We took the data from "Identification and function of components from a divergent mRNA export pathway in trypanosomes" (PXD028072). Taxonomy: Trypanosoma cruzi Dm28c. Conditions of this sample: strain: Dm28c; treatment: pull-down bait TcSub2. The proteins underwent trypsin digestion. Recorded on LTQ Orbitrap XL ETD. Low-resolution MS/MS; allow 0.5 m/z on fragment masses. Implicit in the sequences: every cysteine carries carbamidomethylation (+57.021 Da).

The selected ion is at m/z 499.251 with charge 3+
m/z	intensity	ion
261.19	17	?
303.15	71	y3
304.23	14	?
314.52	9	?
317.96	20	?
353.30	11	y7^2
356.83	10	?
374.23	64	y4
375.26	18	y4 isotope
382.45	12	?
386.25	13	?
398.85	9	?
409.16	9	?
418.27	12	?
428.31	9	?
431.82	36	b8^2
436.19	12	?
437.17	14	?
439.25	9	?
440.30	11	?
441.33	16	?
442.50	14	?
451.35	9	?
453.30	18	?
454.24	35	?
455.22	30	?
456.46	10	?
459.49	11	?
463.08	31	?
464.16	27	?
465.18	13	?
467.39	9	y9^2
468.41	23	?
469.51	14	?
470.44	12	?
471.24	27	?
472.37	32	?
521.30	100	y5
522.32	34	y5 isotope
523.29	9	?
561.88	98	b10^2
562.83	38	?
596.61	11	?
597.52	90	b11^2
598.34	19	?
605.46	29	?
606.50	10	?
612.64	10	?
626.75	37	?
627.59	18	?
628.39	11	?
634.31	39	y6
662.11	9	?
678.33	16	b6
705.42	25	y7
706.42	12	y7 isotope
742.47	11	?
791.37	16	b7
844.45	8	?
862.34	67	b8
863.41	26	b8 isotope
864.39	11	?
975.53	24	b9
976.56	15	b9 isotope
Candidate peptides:
1. TAMMQDIAIFAGAR: 0.99
Mods: none
Calculated mass: 1494.7323 Da
Intensity explained: 51%
Measured neutral mass: 1494.731 Da
Residues whose order the peaks leave open: T1-Q5, G12-R14